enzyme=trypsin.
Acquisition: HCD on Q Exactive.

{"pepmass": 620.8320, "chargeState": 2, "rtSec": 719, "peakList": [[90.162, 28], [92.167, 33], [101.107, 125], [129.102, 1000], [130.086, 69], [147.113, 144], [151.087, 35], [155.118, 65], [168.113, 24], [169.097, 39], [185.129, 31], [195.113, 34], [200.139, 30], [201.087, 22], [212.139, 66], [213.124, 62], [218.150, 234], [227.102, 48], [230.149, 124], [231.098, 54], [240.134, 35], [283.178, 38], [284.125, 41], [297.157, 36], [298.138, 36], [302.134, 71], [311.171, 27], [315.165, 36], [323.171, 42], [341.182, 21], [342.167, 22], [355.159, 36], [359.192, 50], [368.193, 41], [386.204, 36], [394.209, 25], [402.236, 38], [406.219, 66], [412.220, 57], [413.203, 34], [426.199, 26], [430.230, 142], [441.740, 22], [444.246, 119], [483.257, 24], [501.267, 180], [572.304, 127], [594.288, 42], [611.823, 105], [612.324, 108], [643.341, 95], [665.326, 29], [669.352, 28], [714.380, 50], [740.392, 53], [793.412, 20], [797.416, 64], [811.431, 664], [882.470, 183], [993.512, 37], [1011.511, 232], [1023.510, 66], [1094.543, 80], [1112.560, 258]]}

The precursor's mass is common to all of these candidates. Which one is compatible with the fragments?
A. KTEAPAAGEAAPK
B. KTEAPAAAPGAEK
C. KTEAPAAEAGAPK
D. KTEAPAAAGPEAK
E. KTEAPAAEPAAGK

KTEAPAAAGPEAK, candidate D. Matched b and y ion counts: 15 for A, 18 for B, 15 for C, 21 for D and 15 for E.

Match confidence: firm
Fragment assignments: a(1) 101.107 | y(1)-H2O 129.102 | y(1)-NH3 130.086 | y(1) 147.113 | internal-AP 169.097 | y(2)-H2O 200.139 | internal-EA 201.087 | b(2)-H2O 212.139 | b(2)-NH3 213.124 | y(2) 218.150 | internal-PE 227.102 | b(2) 230.149 | internal-TE 231.098 | internal-APA 240.134 | internal-GPE 284.125 | internal-AAGP 297.157 | internal-EAP 298.138 | internal-TEA 302.134 | internal-APAA 311.171 | b(3)-H2O 341.182 | b(3)-NH3 342.167 | internal-AGPE 355.159 | b(3) 359.192 | internal-PAAAG 368.193 | a(4) 402.236 | y(9)(2+) 406.219 | b(4)-H2O 412.220 | b(4)-NH3 413.203 | b(4) 430.230 | y(10)(2+) 441.740 | y(4) 444.246 | y(5)-H2O 483.257 | y(5) 501.267 | y(6) 572.304 | parent-H2O(2+) 611.823 | parent-NH3(2+) 612.324 | y(7) 643.341 | b(7) 669.352 | y(8) 714.380 | b(8) 740.392 | b(9) 797.416 | y(9) 811.431 | y(10) 882.470 | y(11) 1011.511 | b(11) 1023.510 | b(12) 1094.543 | y(12) 1112.560